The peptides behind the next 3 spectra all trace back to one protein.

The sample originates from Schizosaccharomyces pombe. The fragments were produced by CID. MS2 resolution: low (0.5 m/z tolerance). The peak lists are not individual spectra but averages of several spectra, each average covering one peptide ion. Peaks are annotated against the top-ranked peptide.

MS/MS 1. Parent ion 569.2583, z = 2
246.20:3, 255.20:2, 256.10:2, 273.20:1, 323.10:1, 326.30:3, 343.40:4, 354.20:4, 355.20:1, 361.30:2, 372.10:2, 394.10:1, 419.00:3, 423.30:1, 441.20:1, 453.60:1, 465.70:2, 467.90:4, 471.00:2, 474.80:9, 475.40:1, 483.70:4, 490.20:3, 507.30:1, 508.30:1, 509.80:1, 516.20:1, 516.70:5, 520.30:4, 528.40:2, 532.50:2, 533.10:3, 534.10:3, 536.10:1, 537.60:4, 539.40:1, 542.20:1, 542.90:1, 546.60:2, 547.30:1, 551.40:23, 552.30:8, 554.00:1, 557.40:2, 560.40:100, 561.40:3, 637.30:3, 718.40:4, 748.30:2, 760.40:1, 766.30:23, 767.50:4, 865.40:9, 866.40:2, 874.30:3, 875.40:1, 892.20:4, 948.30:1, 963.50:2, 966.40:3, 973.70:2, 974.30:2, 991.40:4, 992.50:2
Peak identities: 246.20 y(2); 490.20 y(4); 637.30 y(5); 766.30 y(6); 865.40 y(7); 966.40 y(8); 483.70 y(8)(2+); 372.10 b(4); 892.20 b(8); 991.40 b(9); 474.80 y(8)-18(2+); 255.20 b(3)-18; 354.20 b(4)-18; 874.30 b(8)-18; 974.30 b(9)-17; 560.40 p-18(2+); 866.40 y(7) 13C; 875.40 b(8)-18 13C; 992.50 b(9) 13C
Putative peptide: GNTVEM(+15.99)EDVK (prob. 99%)

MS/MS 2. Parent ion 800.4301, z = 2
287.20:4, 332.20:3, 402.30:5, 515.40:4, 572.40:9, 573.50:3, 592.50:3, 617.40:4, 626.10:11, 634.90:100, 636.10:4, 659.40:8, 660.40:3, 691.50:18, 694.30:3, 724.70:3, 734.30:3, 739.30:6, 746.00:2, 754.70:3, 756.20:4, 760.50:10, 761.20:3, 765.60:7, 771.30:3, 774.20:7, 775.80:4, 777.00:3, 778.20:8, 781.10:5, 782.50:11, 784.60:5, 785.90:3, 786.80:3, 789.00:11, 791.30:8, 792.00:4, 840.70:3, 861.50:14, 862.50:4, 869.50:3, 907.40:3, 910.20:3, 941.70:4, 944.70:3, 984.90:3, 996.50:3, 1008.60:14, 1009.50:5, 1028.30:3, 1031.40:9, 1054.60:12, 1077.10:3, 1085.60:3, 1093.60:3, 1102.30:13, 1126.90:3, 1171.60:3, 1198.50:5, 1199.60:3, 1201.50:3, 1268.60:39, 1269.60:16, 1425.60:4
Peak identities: 402.30 y(3); 515.40 y(4); 572.40 y(5); 659.40 y(6); 760.50 y(7); 861.50 y(8); 1008.60 y(9); 1171.60 y(10); 1268.60 y(11); 634.90 y(11)(2+); 691.50 y(12)(2+); 332.20 b(3); 739.30 b(6); 1085.60 b(10); 1198.50 b(11); 626.10 y(11)-18(2+); 791.30 p-18(2+); 573.50 y(5) 13C; 660.40 y(6) 13C; 862.50 y(8) 13C; 1009.50 y(9) 13C; 1199.60 b(11) 13C; 1269.60 y(11) 13C
Putative peptide: FAIPYFTTSGIQVR (prob. 99%)

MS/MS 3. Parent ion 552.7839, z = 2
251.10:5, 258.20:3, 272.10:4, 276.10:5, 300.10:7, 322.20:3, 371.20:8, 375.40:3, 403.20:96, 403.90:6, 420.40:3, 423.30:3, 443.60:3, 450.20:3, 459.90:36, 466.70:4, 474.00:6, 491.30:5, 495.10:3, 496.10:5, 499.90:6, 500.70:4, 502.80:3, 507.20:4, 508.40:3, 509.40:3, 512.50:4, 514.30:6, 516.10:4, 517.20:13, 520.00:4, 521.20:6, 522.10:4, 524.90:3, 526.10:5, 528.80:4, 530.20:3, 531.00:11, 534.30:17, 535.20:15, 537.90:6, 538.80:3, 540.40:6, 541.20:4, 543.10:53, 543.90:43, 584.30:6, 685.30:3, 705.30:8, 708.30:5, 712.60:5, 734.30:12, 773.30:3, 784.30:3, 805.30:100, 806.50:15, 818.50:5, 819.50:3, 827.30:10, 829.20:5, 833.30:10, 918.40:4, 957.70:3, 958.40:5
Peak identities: 276.10 y(2); 474.00 y(4); 708.30 y(6); 805.30 y(7); 403.20 y(7)(2+); 918.40 y(8); 459.90 y(8)(2+); 517.20 y(9)(2+); 300.10 b(3); 829.20 b(8); 958.40 b(9); 526.10 b(5)-18
Putative peptide: ADIPM(+15.99)SVVEK (prob. 99%)

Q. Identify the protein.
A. AP-1 complex subunit mu-1 (apm1, Q9HFE5).

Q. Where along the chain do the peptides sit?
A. ADIPMSVVEK (22-31), GNTVEMEDVK (228-237), FAIPYFTTSGIQVR (382-395).

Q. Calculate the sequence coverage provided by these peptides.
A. Coverage 8% (34/426 residues).